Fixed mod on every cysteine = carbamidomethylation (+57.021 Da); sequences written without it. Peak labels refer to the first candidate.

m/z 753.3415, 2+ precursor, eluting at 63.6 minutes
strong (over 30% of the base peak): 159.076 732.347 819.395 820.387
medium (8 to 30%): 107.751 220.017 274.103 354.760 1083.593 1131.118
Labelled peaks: 159.08 b2+; 274.10 b3+; 732.35 y6+; 819.40 y7+
Candidate sequences:
1. TGDDANISAEEVER (fairly high)
Intensity explained: 55%; Bonds covered: 4 of 13; Protein: tRNA pseudouridine synthase A, putative (LtaPh_3616500, A0A640KVS2); Order not shown by the fragments: T1-G2, D4-I7, A9-R14

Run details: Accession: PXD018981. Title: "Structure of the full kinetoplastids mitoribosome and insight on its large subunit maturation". Species listed for the study: Leishmania tarentolae and Trypanosoma cruzi cruzi. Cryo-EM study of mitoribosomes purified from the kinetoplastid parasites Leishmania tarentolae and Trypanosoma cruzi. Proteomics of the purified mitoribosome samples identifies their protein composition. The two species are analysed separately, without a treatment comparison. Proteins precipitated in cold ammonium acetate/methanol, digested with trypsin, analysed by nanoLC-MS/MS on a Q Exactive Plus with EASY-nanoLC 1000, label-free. Digestion enzyme: trypsin.